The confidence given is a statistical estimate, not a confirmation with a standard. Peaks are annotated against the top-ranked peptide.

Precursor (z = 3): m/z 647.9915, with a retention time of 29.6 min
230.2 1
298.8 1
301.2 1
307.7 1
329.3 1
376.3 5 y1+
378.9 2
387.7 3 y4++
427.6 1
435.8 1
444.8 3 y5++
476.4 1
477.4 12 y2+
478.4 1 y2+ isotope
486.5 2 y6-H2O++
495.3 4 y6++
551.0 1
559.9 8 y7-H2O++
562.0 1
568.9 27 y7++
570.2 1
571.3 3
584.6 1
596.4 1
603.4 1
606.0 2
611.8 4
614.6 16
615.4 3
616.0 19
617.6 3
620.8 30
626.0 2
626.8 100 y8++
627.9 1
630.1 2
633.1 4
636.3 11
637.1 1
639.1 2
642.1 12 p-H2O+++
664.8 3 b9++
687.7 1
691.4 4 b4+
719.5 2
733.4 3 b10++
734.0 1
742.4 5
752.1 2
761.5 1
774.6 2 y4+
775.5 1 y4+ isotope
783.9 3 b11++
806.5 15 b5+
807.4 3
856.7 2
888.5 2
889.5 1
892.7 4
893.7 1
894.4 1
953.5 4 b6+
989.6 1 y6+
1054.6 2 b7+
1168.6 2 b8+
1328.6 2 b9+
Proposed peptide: [TMT6plex]-VM[Oxidation]SQN[Deamidated]FTNC[Carbamidomethyl]HTK[TMT6plex]
Reliability: 95%
PTMs: a TMT 6/10/11-plex tag on the N-terminus, oxidation on M2, deamidation on N5, carbamidomethylation on C9 and a TMT 6/10/11-plex tag on K12 | Calculated mass: 1940.9490 Da | Bond coverage: 8 of 11 | Protein's organism: Homo sapiens | Precursor neutral mass: 1940.953 Da

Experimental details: Organism(s): Homo sapiens. Conditions of this sample: run type: fraction series; strain: Jurkat; material: cells; health: T-cell acute lymphoblastic leukemia cell line; time: 4 hours; tmt channels: vehicle (DMSO) x3, ALV1 1 µM, ALV2 1 µM; fraction: 17. Enzyme used for proteolysis: trypsin. Fragment spectra were generated by CID and measured on Orbitrap Fusion Lumos. Fragment tolerance: 0.5 m/z.